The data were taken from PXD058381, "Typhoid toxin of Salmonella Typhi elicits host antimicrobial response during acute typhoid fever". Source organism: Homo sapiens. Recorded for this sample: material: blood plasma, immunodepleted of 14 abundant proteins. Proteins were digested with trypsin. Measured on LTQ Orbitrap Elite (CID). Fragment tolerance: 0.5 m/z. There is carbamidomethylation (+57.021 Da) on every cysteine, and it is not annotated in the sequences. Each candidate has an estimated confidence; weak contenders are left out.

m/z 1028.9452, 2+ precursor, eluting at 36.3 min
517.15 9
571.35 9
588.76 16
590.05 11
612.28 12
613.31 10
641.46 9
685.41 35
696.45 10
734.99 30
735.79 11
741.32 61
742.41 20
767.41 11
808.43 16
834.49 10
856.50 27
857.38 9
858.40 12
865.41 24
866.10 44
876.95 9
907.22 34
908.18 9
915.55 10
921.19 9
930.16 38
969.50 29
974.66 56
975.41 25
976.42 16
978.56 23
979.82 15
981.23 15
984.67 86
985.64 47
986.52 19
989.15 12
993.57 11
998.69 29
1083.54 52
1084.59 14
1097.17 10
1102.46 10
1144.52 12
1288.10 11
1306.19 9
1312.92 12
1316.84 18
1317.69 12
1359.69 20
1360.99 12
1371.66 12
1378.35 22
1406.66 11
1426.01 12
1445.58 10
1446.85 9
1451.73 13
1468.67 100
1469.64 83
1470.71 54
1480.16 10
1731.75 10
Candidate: TPENFPCKNLDENYCR, 99%
PTMs: only the fixed ones
Cleavages seen: 11 of 15
Order not shown by the fragments: C7-K8, N13-R16
Peak identities:
ion	m/z
b5-H2O	571.35
y4	612.28
y11++	734.99
y5	741.32
y5 iso1	742.41
y12++	808.43
y6	856.50
y6 iso1	857.38
y13++	865.41
y14++	930.16
y7	969.50
b8	974.66
y15++	978.56
y8	1083.54
y8 iso1	1084.59
b11	1316.84
b11 iso1	1317.69
y10	1371.66
b12	1445.58
y11-NH3	1451.73
y11	1468.67
y11 iso1	1469.64